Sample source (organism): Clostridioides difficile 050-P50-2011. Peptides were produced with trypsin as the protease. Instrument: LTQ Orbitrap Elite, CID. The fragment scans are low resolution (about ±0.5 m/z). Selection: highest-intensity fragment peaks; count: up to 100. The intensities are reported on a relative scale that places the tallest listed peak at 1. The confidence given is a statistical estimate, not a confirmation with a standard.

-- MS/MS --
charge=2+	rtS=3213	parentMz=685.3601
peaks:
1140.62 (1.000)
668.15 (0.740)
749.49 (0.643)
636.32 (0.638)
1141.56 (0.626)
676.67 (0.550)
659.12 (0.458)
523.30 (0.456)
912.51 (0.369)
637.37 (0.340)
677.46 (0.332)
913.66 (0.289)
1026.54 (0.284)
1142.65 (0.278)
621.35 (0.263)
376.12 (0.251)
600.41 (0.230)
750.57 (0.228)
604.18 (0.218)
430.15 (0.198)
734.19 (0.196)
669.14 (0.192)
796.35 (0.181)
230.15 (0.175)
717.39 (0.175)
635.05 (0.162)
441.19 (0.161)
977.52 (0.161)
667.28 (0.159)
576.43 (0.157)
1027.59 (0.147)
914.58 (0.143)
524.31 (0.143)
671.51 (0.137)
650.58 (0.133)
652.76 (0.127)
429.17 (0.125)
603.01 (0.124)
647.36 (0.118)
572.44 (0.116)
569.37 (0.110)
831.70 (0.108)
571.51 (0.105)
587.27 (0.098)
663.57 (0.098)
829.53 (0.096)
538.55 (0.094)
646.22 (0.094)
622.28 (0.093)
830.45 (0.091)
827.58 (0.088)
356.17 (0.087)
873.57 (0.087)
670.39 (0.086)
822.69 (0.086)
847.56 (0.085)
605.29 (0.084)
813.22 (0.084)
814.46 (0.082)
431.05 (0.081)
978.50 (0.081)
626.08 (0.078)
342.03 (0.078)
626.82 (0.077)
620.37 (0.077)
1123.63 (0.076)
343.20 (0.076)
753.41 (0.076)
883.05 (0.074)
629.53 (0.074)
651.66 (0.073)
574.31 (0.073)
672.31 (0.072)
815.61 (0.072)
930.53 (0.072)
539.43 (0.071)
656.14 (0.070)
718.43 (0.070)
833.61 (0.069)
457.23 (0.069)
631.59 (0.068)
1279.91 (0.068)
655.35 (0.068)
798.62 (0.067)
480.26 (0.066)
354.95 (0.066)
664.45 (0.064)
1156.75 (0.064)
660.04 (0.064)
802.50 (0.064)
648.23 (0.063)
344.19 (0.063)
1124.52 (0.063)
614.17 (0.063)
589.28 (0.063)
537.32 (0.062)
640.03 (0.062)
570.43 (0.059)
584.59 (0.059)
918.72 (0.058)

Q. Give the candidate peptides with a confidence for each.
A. TQNNYILFTGAK (99%)

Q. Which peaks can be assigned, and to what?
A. y10 = 1140.62 | y7 = 749.49 | y6 = 636.32 | y10 iso1 = 1141.56 | parent-H2O++ = 676.67 | y5 = 523.30 | y8 = 912.51 | y6 iso1 = 637.37 | y9 = 1026.54 | b5 = 621.35 | y4 = 376.12 | y7 iso1 = 750.57 | b5-NH3 = 604.18 | a4 = 430.15 | b2 = 230.15 | b6-NH3 = 717.39 | y11++ = 635.05 | b4-NH3 = 441.19 | b8-NH3 = 977.52 | y9 iso1 = 1027.59 | y5 iso1 = 524.31 | b5 iso1 = 622.28 | b7 = 847.56 | b5-NH3 iso1 = 605.29 | b8-NH3 iso1 = 978.50 | y10-NH3 = 1123.63 | b6-NH3 iso1 = 718.43 | b3 = 344.19 | y10-NH3 iso1 = 1124.52